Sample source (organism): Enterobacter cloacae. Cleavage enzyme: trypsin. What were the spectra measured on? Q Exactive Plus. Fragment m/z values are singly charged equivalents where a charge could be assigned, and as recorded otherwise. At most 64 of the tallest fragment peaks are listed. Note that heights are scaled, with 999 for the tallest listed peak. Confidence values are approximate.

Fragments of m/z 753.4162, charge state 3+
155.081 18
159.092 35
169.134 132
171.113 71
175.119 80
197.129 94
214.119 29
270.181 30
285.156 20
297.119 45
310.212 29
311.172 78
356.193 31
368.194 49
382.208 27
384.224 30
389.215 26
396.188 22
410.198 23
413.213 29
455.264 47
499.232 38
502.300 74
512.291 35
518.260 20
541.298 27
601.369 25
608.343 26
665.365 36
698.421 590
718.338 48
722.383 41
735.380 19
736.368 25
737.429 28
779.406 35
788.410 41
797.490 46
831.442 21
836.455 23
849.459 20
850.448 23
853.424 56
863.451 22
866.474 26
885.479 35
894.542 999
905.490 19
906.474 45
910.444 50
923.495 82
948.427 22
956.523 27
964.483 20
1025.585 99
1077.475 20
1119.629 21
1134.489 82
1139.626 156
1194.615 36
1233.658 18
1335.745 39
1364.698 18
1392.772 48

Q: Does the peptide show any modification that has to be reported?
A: No, none.

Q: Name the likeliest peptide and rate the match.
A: {"AVVNAGPGSLGPVNMPVPVIVDR": "very likely"}

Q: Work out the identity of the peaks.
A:
- 155.081: int. GP
- 169.134: int. PV-CO
- 171.113: b2
- 175.119: y1
- 197.129: int. PV
- 214.119: int. VN
- 270.181: b3
- 285.156: int. VNA
- 310.212: int. PVI
- 311.172: int. PVN
- 368.194: int. GPVN
- 384.224: b4
- 389.215: y3
- 455.264: b5
- 502.300: y4
- 601.369: y5
- 698.421: y6
- 735.380: b9-H2O
- 736.368: b9-NH3
- 797.490: y7
- 849.459: b10-NH3
- 866.474: b10
- 894.542: y8
- 905.490: b11-H2O
- 906.474: b11-NH3
- 923.495: b11
- 1025.585: y9
- 1119.629: b13
- 1139.626: y10
- 1233.658: b14
- 1335.745: y12
- 1364.698: b15
- 1392.772: y13

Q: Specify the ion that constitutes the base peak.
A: The peak at m/z 894.542 is y8: the last 8 residues (PVPVIVDR), charge 1+.